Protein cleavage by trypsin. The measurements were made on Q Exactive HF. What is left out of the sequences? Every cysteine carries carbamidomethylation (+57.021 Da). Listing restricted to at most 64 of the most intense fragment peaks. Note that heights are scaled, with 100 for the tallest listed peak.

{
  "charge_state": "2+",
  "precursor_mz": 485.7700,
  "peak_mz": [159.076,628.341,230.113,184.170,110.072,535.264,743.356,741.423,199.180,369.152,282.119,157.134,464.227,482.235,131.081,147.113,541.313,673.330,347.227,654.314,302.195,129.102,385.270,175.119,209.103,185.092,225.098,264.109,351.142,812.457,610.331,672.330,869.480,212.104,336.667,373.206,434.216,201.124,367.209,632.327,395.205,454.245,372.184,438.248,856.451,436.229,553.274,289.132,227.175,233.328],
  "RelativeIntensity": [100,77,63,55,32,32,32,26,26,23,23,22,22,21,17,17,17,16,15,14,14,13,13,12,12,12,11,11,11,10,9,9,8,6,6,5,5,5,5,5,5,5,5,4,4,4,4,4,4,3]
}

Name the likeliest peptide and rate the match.
TGAISGHSLK
Est. probability: 99%
Lower-ranked matches: none

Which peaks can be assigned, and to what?
147.113 (y(1)); 347.227 (y(3)); 541.313 (y(5)); 628.341 (y(6)); 741.423 (y(7)); 812.457 (y(8)); 869.480 (y(9)); 159.076 (b(2)); 230.113 (b(3)); 129.102 (y(1)-H2O); 610.331 (y(6)-H2O); 212.104 (b(3)-H2O); 131.081 (a(2)); 201.124 (internal-IS); 225.098 (internal-HS); 264.109 (internal-SGH-H2O); 282.119 (internal-SGH); 369.152 (internal-SGHS); 395.205 (internal-ISGH); 110.072 (immonium H)

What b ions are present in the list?
b2 and b3.

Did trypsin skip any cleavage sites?
Missed sites: 0.

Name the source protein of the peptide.
Plasma kallikrein (Klkb1, P26262), residues 93 to 102.